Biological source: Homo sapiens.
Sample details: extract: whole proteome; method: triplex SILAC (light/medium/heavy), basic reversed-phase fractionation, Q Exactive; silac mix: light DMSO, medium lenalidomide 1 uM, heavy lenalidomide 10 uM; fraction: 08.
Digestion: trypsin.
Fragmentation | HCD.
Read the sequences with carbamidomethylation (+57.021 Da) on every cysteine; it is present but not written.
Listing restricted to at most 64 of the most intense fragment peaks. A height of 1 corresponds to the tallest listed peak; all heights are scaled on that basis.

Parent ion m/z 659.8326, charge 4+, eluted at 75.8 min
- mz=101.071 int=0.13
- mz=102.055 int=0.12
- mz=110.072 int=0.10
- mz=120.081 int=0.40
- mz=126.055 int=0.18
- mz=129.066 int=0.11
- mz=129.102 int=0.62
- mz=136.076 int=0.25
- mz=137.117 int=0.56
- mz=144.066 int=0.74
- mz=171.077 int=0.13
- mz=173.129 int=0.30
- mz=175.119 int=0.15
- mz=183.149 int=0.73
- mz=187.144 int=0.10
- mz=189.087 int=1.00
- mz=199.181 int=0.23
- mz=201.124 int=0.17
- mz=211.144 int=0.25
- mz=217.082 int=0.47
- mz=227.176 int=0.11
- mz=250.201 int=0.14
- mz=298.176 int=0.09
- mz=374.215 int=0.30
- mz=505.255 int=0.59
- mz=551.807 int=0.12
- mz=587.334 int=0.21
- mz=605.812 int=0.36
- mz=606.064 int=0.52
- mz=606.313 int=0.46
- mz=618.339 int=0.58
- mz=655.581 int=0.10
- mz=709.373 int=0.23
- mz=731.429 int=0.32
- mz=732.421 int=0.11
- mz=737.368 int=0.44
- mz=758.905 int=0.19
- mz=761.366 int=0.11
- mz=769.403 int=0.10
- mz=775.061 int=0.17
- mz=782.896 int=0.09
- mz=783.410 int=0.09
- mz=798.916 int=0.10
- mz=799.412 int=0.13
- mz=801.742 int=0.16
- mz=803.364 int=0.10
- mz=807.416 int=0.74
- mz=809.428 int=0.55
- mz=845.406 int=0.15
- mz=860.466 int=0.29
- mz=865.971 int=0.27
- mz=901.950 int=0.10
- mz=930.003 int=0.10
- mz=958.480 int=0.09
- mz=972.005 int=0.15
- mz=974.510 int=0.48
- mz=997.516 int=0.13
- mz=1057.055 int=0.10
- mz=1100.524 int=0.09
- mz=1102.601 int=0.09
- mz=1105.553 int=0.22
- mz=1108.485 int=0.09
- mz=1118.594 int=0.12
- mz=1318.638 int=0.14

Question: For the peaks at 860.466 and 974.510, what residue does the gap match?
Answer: They sit 114.044 apart, and that matches asparagine (N) (residue mass 114.043).

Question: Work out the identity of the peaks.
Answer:
  175.12 y_1 +R
  374.22 y_3 +AQ
  505.26 y_4 +M
  618.34 y_5 +L
  731.43 y_6 +L
  860.47 y_7 +E
  974.51 y_8 +N
  1102.60 y_9 +K
  551.81 y_9^2
  798.92 y_13^2
  997.52 y_17^2
  1105.55 y_19^2 +SE
  737.37 y_19^3
  775.06 y_20^3 +I
  807.42 y_21^3 +P
  605.81 y_21^4
  217.08 b_2 +DT
  189.09 a_2
  655.58 precursor-NH3^4
  173.13 internal-IS-CO
  183.15 internal-PI-CO
  199.18 internal-LL-CO
  201.12 internal-IS
  211.14 internal-PI
  227.18 internal-LL
  298.18 internal-PIS
  101.07 immonium Q
  102.06 immonium E
  120.08 immonium F
  606.06 y_21^4+i
  606.31 y_21^4+2i
  799.41 y_13^2+i

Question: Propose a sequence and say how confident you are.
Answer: DTPISEGPKDFEFAKNELLMAQR [firm, 99%]